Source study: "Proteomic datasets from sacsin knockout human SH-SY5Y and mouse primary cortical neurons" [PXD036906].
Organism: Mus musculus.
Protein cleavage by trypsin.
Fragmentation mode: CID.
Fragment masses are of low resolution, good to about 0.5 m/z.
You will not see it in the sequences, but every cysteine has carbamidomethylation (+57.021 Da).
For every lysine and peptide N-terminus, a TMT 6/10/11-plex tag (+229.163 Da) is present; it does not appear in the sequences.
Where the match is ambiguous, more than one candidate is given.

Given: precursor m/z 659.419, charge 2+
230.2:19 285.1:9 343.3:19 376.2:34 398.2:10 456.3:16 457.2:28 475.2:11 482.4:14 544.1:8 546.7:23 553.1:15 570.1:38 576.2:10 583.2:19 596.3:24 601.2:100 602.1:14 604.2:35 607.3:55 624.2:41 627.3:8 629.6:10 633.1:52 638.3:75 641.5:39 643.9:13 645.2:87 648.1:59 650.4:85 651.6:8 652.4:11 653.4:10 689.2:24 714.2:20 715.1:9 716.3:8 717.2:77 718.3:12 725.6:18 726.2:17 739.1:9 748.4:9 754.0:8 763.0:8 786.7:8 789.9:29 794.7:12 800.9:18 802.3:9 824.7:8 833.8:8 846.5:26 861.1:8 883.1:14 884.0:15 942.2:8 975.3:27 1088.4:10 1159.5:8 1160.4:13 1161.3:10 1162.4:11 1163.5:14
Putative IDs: {"LNFLPQK": "highly likely"}
Matched intensity: 34%
Bond coverage: 5 of 6
Protein match: Ribosome biogenesis protein BOP1 (Bop1, P97452)
Precursor neutral mass: 1316.823 Da
Order not fixed by the main ion series: P5-Q6
Peak annotations:
230.2 19 unassigned
285.1 9 unassigned
343.3 19 b1
376.2 34 y1
398.2 10 unassigned
456.3 16 unassigned
457.2 28 b2
475.2 11 unassigned
482.4 14 unassigned
544.1 8 unassigned
546.7 23 unassigned
553.1 15 unassigned
570.1 38 unassigned
576.2 10 a3
583.2 19 y3-H2O
596.3 24 unassigned
601.2 100 y3
602.1 14 y3 isotope
604.2 35 b3
607.3 55 unassigned
624.2 41 unassigned
627.3 8 unassigned
629.6 10 unassigned
633.1 52 unassigned
638.3 75 unassigned
641.5 39 unassigned
643.9 13 unassigned
645.2 87 unassigned
648.1 59 unassigned
650.4 85 p-H2O 2+
651.6 8 unassigned
652.4 11 unassigned
653.4 10 unassigned
689.2 24 unassigned
714.2 20 y4
715.1 9 y4 isotope
716.3 8 unassigned
717.2 77 b4
718.3 12 b4 isotope
725.6 18 unassigned
726.2 17 unassigned
739.1 9 unassigned
748.4 9 unassigned
754.0 8 unassigned
763.0 8 unassigned
786.7 8 unassigned
789.9 29 unassigned
794.7 12 unassigned
800.9 18 unassigned
802.3 9 unassigned
824.7 8 unassigned
833.8 8 unassigned
846.5 26 unassigned
861.1 8 y5
883.1 14 unassigned
884.0 15 unassigned
942.2 8 b6
975.3 27 y6
1088.4 10 unassigned
1159.5 8 unassigned
1160.4 13 unassigned
1161.3 10 unassigned
1162.4 11 unassigned
1163.5 14 unassigned